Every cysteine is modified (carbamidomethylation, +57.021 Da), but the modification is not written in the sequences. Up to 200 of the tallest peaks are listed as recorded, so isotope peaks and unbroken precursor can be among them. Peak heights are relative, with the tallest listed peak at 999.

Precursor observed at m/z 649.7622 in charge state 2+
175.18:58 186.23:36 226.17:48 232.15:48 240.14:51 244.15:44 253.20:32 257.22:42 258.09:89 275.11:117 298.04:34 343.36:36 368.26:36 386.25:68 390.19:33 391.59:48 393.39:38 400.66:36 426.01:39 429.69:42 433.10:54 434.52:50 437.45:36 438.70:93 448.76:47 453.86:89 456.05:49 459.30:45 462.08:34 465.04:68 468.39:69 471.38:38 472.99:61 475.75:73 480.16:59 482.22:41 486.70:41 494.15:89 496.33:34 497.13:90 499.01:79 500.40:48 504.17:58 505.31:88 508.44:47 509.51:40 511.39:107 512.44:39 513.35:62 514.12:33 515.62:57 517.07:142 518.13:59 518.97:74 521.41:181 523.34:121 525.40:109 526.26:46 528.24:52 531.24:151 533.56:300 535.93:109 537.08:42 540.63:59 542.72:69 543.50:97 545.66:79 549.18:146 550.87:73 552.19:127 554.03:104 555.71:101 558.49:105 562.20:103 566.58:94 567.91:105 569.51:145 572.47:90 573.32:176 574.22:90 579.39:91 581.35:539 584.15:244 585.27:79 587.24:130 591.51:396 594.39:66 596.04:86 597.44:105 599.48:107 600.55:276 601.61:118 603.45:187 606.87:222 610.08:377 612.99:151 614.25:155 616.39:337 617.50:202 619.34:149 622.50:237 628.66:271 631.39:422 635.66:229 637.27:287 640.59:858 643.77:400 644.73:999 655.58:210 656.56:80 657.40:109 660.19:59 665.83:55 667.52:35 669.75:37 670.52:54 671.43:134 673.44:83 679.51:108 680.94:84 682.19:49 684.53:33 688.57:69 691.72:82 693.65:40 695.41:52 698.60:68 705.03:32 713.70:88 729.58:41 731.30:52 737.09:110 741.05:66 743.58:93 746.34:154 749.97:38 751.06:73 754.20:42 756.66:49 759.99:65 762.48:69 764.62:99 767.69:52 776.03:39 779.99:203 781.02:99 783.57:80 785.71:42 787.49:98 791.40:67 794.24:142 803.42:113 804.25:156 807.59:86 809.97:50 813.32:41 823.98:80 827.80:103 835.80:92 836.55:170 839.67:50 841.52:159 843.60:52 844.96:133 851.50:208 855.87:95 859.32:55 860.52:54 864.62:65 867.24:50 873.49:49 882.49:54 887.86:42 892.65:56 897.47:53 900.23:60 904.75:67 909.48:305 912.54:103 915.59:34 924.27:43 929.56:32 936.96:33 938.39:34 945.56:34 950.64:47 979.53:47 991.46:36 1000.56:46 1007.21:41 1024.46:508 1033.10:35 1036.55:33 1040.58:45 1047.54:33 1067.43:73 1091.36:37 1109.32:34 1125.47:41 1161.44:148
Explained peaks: y1+ at 175.18, y2+ at 232.15, y8+ at 794.24, y9+ at 909.48, y10+ at 1024.46, y11+ at 1161.44, y11++ at 581.35, b2+ at 275.11, b3+ at 390.19, b4+ at 505.31, b5+ at 562.20, b9+ at 938.39, b10+ at 1067.43, b2-H2O+ at 257.22, b6-H2O+ at 631.39, prec-H2O++ at 640.59
Plausible peptides:
  HHDDGSMSAEGR (secure)
Modifications: none | Elemental formula: C49H75N19O21S | Theoretical neutral mass: 1297.5106 Da | Error: -0.5 ppm | Cleavages seen: 8 of 11 | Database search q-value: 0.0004 | Protein: Osteopontin (SPP1, A0A6J0TX30) | Measured neutral mass: 1297.510 Da

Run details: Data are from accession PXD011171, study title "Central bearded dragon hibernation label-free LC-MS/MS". The sample was obtained from Pogona vitticeps. The enzyme used for digestion was trypsin. The mass spectrometer was Orbitrap Fusion Lumos. Fragment masses are of low resolution, good to about 0.5 m/z.